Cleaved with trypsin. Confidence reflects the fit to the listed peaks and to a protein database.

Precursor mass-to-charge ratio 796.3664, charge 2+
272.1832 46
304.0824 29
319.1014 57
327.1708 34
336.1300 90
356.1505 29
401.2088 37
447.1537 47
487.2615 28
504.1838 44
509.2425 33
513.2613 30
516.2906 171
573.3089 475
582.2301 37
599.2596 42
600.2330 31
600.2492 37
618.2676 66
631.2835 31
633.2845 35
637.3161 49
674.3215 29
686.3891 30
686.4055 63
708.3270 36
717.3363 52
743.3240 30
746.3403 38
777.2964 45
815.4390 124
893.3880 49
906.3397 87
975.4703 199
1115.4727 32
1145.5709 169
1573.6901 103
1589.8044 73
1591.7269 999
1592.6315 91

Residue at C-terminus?
Arginine, symbol R.

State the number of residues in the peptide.
Length: 14 residues.

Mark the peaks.
516.2906 y4, 573.3089 y5 +G, 686.4055 y6 +L, 815.4390 y7 +E, 975.4703 y8 +C[+57.0215], 1145.5709 y10 +GL, 637.3161 y11^2 +Q, 717.3363 y12^2 +C[+57.0215], 319.1014 b3 +TGC[+57.0215], 447.1537 b4 +Q, 504.1838 b5 +G, 777.2964 b7 +LC[+57.0215], 906.3397 b8 +E, 708.3270 y12-18^2, 599.2596 b6-18, 600.2492 b6-17, 1591.7269 parent

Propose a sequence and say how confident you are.
TGC[+57.0215]QGLC[+57.0215]ELGPLMR (0.99)

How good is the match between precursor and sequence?
Calc. m/z 796.3731, error -8.4 ppm.

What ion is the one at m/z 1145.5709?
The ion at m/z 1145.5709 is y10, corresponding to the last 10 residues (GLCELGPLMR), charge 1+.

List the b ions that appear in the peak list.
b3, b4, b5, b7 and b8.